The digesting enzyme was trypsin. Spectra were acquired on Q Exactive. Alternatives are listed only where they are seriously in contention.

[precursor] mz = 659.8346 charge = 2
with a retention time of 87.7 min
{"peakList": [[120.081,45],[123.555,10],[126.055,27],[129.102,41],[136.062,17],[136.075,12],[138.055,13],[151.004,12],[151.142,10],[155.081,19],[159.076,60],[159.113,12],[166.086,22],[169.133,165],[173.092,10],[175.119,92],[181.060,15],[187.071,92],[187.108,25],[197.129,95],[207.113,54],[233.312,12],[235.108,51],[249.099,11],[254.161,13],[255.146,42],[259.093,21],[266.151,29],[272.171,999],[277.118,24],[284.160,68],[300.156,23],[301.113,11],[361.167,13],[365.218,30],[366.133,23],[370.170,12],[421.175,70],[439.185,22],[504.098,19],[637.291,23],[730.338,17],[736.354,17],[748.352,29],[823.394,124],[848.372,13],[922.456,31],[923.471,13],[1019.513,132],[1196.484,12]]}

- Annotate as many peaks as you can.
  - 136.075: immonium Y
- 159.076: a2
- 159.113: internal VS-CO
- 169.133: internal PV-CO
- 175.119: y1
- 187.071: b2
- 187.108: internal VS
- 197.129: internal PV
- 254.161: y2-H2O
- 255.146: y2-NH3
- 266.151: internal PVS-H2O
- 272.171: y2
- 284.160: internal PVS
- 300.156: b3
- 370.170: y3-NH3
- 637.291: y5
- 736.354: y6
- 823.394: y7
- 922.456: y8
- 1019.513: y9

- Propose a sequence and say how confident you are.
  DAIPVSVSYDPR
ID confidence: firm

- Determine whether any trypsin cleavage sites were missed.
  Zero missed sites.

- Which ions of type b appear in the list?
  b2 and b3.